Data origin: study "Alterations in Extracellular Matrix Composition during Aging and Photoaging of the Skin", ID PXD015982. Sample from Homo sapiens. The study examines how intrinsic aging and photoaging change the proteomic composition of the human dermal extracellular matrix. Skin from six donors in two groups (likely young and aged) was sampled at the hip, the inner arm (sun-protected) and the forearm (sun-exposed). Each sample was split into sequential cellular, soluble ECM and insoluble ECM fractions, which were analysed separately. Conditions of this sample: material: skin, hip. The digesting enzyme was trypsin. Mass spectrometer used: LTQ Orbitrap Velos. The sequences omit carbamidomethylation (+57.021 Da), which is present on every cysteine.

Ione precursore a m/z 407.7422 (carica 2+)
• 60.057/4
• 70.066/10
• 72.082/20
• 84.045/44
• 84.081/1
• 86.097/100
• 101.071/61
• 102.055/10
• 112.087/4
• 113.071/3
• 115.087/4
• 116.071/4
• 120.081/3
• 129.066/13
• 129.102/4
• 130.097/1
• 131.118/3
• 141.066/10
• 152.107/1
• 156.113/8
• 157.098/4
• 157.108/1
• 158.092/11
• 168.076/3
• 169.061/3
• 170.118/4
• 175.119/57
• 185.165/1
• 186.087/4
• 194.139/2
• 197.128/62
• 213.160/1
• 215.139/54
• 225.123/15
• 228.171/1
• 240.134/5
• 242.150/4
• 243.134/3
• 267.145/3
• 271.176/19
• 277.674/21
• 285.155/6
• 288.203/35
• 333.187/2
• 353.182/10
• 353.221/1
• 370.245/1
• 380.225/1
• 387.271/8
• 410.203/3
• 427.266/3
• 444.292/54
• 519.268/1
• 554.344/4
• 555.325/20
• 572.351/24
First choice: ELQGVLR [99%]
Mods: none; Molecular formula: C35H63N11O11; Theoretical neutral mass: 813.4709 Da; Mass error: -1.2 ppm; Order not shown by the fragments: E1-L2
Assigned peaks:
mz,ion
175.119,y1 +R
288.203,y2 +L
387.271,y3 +V
444.292,y4 +G
572.351,y5 +Q
243.134,b2 +EL
157.108,y1-H2O
158.092,y1-NH3
271.176,y2-NH3
370.245,y3-NH3
427.266,y4-NH3
555.325,y5-NH3
225.123,b2-H2O
353.182,b3-H2O
410.203,b4-H2O
102.055,a1
215.139,a2
129.102,internal GV-CO
157.098,internal GV
185.165,internal VL-CO
186.087,internal QG
213.160,internal VL
242.150,internal LQ
285.155,internal QGV
72.082,Imm-V
84.045,Imm-E-H2O
86.097,Imm-L/I
101.071,Imm-Q
112.087,Imm-R-NH3